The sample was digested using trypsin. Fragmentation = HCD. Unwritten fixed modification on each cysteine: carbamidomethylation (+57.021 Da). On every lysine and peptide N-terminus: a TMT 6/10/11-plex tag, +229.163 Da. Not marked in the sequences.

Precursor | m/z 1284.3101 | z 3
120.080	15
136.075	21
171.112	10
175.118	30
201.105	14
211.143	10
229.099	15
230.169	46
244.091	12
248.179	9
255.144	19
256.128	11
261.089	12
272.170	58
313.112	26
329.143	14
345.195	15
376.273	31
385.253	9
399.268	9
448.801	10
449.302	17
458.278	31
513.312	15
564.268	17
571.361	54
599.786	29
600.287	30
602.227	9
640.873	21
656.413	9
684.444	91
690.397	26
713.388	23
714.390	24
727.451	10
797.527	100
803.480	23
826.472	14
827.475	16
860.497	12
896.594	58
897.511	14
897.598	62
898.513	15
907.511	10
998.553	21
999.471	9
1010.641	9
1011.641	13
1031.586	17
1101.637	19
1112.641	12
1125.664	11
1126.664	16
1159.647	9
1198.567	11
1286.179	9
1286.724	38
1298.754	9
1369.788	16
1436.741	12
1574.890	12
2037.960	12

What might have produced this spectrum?
DLILLVNDTAAVAYDPMENECYLTALAEQIPR
Confidence in the match: firm, 99%

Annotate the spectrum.
136.08: immonium Y, 171.11: internal AV, 175.12: y1, 201.11: internal PM-CO, 211.14: internal IP, 229.10: internal PM, 230.17: whole tag, 244.09: internal EN, 255.14: y2-NH3, 261.09: internal ME, 272.17: y2, 329.14: internal VND, 345.20: b1, 385.25: y3, 458.28: b2, 513.31: y4, 571.36: b3, 684.44: b4, 713.39: y6, 797.53: b5, 826.47: y7, 896.59: b6, 897.51: y8, 897.60: b6 13C, 898.51: y8 13C, 998.55: y9, 1010.64: b7, 1125.66: b8

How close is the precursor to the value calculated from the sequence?
The m/z calculates to 1284.3197, so the error is -7.4 ppm.

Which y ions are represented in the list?
y1, y2, y3, y4, y6, y7, y8 and y9.

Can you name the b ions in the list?
b1, b2, b3, b4, b5, b6, b7 and b8.

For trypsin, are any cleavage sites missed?
Zero.